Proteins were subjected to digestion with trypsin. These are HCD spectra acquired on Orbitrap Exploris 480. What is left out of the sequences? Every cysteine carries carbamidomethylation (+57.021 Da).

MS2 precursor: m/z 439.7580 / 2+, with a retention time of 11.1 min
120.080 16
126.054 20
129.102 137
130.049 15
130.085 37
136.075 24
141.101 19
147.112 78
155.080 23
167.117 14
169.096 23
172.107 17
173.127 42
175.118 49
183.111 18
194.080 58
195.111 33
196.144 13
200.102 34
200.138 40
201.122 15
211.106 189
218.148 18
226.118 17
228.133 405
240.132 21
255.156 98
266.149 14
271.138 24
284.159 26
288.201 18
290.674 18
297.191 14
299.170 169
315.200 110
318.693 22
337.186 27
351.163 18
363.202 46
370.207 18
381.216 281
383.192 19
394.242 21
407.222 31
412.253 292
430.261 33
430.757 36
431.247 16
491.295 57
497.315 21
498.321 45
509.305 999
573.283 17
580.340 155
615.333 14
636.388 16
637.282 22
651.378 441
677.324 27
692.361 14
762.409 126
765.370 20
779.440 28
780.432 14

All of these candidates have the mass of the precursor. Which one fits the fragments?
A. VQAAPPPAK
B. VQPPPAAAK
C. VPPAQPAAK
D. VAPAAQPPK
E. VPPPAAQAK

Candidate A: VQAAPPPAK.

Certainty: secure
Fragment ions: 147.11 (y1); 218.15 (y2); 315.20 (y3); 412.25 (y4); 509.31 (y5); 255.16 (y5++); 580.34 (y6); 290.67 (y6++); 651.38 (y7); 779.44 (y8); 228.13 (b2); 299.17 (b3); 370.21 (b4); 129.10 (y1-H2O); 130.09 (y1-NH3); 201.12 (y2-NH3); 297.19 (y3-H2O); 394.24 (y4-H2O); 762.41 (y8-NH3); 211.11 (b2-NH3); 200.14 (a2); 431.25 (precursor-NH3++); 141.10 (int(AP-CO)); 167.12 (int(PP-CO)); 169.10 (int(AP)); 172.11 (int(QA-CO)); 195.11 (int(PP)); 200.10 (int(QA)); 240.13 (int(AAP)); 266.15 (int(APP)); 271.14 (int(QAA)); 337.19 (int(AAPP)); 363.20 (int(APPP))